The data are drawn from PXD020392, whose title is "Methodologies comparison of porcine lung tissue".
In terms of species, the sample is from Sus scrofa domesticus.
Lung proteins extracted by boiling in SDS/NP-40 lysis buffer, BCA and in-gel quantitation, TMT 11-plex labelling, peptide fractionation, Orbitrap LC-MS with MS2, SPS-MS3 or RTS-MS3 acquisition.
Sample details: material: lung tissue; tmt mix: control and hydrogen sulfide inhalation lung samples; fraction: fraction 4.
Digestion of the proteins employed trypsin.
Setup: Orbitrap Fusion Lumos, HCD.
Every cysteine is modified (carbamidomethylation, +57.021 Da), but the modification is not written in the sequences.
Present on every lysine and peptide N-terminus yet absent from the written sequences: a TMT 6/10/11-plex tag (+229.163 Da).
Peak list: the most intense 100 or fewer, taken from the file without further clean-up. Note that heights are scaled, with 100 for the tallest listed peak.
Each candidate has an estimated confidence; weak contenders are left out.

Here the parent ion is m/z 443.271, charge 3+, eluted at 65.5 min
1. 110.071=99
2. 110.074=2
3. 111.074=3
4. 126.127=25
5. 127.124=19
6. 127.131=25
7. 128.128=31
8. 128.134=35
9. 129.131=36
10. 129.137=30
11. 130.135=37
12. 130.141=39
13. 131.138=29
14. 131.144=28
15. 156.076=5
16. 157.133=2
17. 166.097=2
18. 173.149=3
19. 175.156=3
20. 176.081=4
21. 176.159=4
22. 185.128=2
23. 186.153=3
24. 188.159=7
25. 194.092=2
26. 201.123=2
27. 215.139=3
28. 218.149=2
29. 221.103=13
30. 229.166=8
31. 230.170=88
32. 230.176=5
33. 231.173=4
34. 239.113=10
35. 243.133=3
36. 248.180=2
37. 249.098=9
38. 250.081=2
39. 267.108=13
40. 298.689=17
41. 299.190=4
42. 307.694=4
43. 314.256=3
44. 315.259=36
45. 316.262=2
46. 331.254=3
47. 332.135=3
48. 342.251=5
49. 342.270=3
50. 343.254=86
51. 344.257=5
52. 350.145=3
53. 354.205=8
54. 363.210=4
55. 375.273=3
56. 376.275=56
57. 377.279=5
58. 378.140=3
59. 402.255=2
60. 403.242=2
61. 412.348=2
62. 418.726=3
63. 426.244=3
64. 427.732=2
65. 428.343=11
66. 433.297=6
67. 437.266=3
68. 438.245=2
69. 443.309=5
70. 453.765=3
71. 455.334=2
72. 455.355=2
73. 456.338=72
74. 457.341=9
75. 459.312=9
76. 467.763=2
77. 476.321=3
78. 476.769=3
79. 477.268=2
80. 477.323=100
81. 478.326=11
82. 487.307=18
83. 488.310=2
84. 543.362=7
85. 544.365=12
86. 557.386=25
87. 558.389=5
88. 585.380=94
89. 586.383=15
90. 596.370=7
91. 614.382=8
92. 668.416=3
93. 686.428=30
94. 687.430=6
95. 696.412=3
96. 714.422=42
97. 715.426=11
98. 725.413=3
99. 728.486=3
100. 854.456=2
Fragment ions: y1 = 376.275, y2 = 477.323, y3 = 614.382, y3^2 = 307.694, b1 = 343.254, b2 = 456.338, b3 = 585.380, b4 = 714.422, b5^2 = 426.244, b6^2 = 476.769, y2-H2O = 459.312, y3-H2O = 596.370, y3-H2O^2 = 298.689, y4-H2O = 725.413, y4-H2O^2 = 363.210, y5-H2O = 854.456, y5-H2O^2 = 427.732, b4-H2O = 696.412, b6-H2O^2 = 467.763, a1 = 315.259, a2 = 428.343, a3 = 557.386, a4 = 686.428, precursor-H2O^3 = 437.266, internal LE-CO = 215.139, internal HT-H2O = 221.103, internal HT = 239.113, internal LE = 243.133, internal EH-H2O = 249.098, internal EH = 267.108, immonium H = 110.071, tag ion = 230.170, reporter = 126.127, reporter = 127.124, reporter = 127.131, reporter = 128.128, reporter = 128.134, reporter = 129.131, reporter = 129.137, reporter = 130.135, reporter = 130.141, reporter = 131.138, reporter = 131.144, immonium H iso1 = 111.074, tag ion iso1 = 231.173, y3-H2O^2 iso1 = 299.190, a1 iso1 = 316.262, b1 iso1 = 344.257, y1 iso1 = 377.279, b2 iso1 = 457.341, b6^2 iso1 = 477.268, y2 iso1 = 478.326, a3 iso1 = 558.389, b3 iso1 = 586.383, a4 iso1 = 687.430, b4 iso1 = 715.426
Proposed peptide: LLEEHTK
Probability correct: 99%
Modified residues: only the fixed ones
Share of listed intensity explained: 88%
Backbone bonds with an ion: 6 of 6
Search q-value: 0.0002
Residues the ladder does not order: none